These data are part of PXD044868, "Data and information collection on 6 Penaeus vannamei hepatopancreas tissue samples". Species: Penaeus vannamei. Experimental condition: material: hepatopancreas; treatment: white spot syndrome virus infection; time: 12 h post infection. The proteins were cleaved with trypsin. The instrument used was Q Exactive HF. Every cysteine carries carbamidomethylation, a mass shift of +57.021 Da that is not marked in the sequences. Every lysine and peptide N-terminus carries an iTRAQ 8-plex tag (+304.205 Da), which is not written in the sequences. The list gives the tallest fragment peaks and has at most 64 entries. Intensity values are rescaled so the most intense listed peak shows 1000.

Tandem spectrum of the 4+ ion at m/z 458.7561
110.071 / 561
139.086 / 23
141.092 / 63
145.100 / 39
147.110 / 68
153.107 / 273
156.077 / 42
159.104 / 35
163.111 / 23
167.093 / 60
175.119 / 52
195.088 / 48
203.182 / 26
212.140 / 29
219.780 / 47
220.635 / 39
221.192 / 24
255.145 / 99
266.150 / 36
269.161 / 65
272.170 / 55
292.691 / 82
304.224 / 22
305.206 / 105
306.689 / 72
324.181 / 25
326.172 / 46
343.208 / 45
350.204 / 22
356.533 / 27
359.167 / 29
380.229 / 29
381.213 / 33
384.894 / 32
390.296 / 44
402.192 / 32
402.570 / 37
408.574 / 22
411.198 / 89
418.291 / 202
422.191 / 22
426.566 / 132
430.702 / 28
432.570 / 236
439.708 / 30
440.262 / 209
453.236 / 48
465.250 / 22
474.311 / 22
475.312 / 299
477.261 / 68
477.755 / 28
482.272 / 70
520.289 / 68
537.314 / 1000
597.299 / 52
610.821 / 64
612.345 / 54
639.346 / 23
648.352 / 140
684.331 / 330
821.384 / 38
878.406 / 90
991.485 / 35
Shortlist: {"LGHSDRPLDPPAPR": "99%"}
Modifications: only the fixed ones
Chemical formula: C73[13C]7H130N25[15N]O23
Calculated monoisotopic mass: 1831.0007 Da
Mass error: -3.0 ppm
Backbone bonds with an ion: 11 of 13
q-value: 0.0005
Species: Penaeus vannamei
Cleavage: one end was not made by the enzyme
Order not fixed by the main ion series: D5-R6, L8-D9
Fragment ions: 537.31 y5, 110.07 immonium H, 475.31 b2, 432.57 b9³⁺, 440.26 y4, 418.29 b1, 648.35 b9²⁺, 255.15 y2-NH3, 306.69 b3²⁺, 482.27 internal DRPL, 477.26 b6-NH3²⁺, 520.29 y5-NH3, 269.16 y5²⁺, 610.82 y11²⁺, 167.09 internal GH-CO, 272.17 y2, 175.12 y1, 453.24 y12³⁺, 195.09 internal GH, 326.17 internal PLD, 343.21 y3, 390.30 a1, 220.64 y4²⁺, 266.15 internal PPA, 359.17 internal SDR, 356.53 b7³⁺, 324.18 b6³⁺, 639.35 b9-H2O²⁺, 350.20 b4²⁺